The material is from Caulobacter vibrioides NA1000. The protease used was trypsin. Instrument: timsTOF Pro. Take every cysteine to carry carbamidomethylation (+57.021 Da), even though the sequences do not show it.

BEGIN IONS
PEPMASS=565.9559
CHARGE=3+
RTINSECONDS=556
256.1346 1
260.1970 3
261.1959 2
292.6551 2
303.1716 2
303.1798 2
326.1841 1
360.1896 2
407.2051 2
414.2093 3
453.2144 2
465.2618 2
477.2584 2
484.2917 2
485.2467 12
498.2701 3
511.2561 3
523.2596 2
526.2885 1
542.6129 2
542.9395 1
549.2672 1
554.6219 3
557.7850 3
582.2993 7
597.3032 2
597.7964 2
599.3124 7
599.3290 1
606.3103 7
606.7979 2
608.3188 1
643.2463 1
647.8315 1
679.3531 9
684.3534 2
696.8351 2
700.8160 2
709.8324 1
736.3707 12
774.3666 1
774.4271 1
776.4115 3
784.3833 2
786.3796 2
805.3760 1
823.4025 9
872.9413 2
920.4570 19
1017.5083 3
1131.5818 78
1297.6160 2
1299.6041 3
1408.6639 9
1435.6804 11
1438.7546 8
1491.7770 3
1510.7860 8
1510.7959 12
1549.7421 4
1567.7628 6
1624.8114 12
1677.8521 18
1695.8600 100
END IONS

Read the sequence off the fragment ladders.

Neutral mass 1694.846 Da (precursor m/z 565.9559, 3+).

y series, read from the C-terminus, beginning at water plus a proton (19.018):
y2 260.1970: +241.1792 = tentatively K + L/I, order unknown
y4 484.2917: +224.0947 = tentatively H + S, order unknown
y5 599.3124: +115.0207 = possibly D
y6 736.3707: +137.0583 = H
y7 823.4025: +87.0318 = S
y8 920.4570: +97.0545 = P
y9 1017.5083: +97.0513 = P
y 1438.7546: +421.2463 = a gap of unknown composition
y 1624.8114: +186.0568 = tentatively A + D, or E + G, order unknown
Intact peptide (MH+) less the final y ion: 71.04 = A

b series read N-terminus first; origin at a proton (1.007):
b 485.2467: +484.2394 = a gap of unknown composition
b 582.2993: +97.0526 = P
b 679.3531: +97.0538 = P
b 776.4115: +97.0584 = P
b 1299.6041: +523.1926 = a gap of unknown composition
b 1549.7421: +250.1380 = tentatively H + L/I, order unknown
Last b -> MH+ - H2O (whole peptide): 128.10 = K

Given the precursor mass, the b ion at 485.2467 and the y ion at 1438.7546 break bonds that are 227.14 apart: tentatively A + R, or L/I + N, or Q + V, order unknown
Given the precursor mass, the b ion at 1299.6041 and the y ion at 484.2917 break bonds that are 87.04 apart: S
Given the precursor mass, the b ion at 1299.6041 and the y ion at 260.1970 break bonds that are 137.06 apart: H
Given the precursor mass, the b ion at 1549.7421 and the y ion at 260.1970 break bonds that are 113.08 apart: L/I

So far the sequence reads A<186.0568><227.14>PPPPSH<115.0207>SHLK, with masses in place of the unread parts. Leu and Ile weigh the same, so both are written L.

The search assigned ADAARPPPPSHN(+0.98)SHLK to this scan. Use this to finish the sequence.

The gap of 186.0568 is DA, calculated 186.064.
The gap of 227.14 is AR, calculated 227.138.
The gap of 115.0207 is N(+0.98), calculated 115.027.
Its calculated mass is 1694.849 Da, and the precursor gives 1694.846.

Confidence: near certain
Peak annotations: y2 = 260.1970; internal-DAAR = 414.2093; y4 = 484.2917; b5 = 485.2467; y10++ = 557.7850; b6 = 582.2993; y11-H2O++ = 597.3032; y5 = 599.3124; y11++ = 606.3103; b12++ = 606.7979; b7 = 679.3531; y12++ = 684.3534; b14-H2O++ = 709.8324; y6 = 736.3707; b8 = 776.4115; y7 = 823.4025; y8 = 920.4570; y9 = 1017.5083; b13 = 1299.6041; y13 = 1438.7546; y14-H2O = 1491.7770; b15 = 1549.7421; y15 = 1624.8114; prec = 1695.8600